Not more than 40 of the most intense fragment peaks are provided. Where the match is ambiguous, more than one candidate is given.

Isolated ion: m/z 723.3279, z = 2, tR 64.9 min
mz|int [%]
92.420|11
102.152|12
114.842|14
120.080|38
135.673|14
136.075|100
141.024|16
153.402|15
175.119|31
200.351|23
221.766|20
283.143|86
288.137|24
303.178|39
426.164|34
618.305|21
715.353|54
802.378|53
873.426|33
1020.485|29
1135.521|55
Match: YFDFASPWEQR
Match confidence: 0.99
Also possible: nothing close
Chemical formula: C69H88N16O19 | Calculated monoisotopic mass: 1444.6412 Da | Matched intensity: 79% | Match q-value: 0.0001
Explained peaks: [(136.075, "immonium Y"), (283.143, "a(2)"), (1135.521, "y(9)"), (715.353, "y(5)"), (802.378, "y(6)"), (303.178, "y(2)"), (120.080, "immonium F"), (426.164, "b(3)"), (873.426, "y(7)"), (175.119, "y(1)"), (1020.485, "y(8)"), (618.305, "y(4)")]

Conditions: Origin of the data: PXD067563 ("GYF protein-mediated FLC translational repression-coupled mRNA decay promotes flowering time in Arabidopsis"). The sample derives from Arabidopsis thaliana. The digest was prepared with trypsin. Setup: Orbitrap Eclipse, HCD.